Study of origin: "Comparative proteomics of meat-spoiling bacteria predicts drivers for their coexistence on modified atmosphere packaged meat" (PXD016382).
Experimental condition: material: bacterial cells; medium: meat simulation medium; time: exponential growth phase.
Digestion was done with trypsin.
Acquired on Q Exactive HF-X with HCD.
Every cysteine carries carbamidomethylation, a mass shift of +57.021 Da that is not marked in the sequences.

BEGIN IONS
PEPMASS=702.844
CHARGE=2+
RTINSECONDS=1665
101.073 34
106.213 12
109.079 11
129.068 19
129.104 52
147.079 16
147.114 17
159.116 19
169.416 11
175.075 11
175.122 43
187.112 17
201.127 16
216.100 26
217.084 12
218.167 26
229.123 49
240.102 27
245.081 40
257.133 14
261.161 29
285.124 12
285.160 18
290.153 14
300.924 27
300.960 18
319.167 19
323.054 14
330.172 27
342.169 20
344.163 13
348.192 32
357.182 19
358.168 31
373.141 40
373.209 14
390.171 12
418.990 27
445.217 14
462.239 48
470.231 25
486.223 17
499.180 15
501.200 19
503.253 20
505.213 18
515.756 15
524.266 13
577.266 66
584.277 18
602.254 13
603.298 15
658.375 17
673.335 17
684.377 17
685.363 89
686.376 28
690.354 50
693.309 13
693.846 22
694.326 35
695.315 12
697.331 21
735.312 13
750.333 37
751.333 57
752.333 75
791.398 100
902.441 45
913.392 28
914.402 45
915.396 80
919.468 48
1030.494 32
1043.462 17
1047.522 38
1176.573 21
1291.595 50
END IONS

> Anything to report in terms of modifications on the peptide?
Yes (deamidation on N2).

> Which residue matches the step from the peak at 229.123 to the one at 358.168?
The spacing of 129.045 matches glutamate (E), whose residue mass is 129.043.

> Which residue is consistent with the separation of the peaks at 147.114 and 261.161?
Spacing 114.047 -> asparagine (N), residue mass 114.043.

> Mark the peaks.
y7 at 791.398 | y5 at 577.266 | y1-H2O at 129.104 | y11 at 1291.595 | y6 at 690.354 | b2 at 229.123 | y4 at 462.239 | y8 at 919.468 | y8-NH3 at 902.441 | int N[+0.9840]EQ at 373.141 | y9 at 1047.522 | precursor-NH3++ at 694.326 | immonium Q at 101.073 | y3 at 348.192 | y9-NH3 at 1030.494 | b3 at 358.168 | y2 at 261.161 | a3 at 330.172 | precursor-H2O++ at 693.846 | b6-H2O at 697.331 | y10 at 1176.573 | int N[+0.9840]EQQ at 501.200 | y1 at 147.114 | b4 at 486.223 | y6-NH3 at 673.335 | a2 at 201.127 | y9-NH3++ at 515.756 | y4-NH3 at 445.217 | y9++ at 524.266

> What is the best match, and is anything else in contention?
IN[+0.9840]EQQTIDNSNK
Confidence in the match: confident, 99%

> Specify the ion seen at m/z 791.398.
The ion y7 gives the peak at m/z 791.398; it corresponds to the last 7 residues (TIDNSNK), charge 1+.

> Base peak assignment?
The ion y7 gives the peak at m/z 791.398; it corresponds to the last 7 residues (TIDNSNK), charge 1+.

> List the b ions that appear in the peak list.
b2, b3 and b4.

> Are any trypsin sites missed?
Missed sites: 0.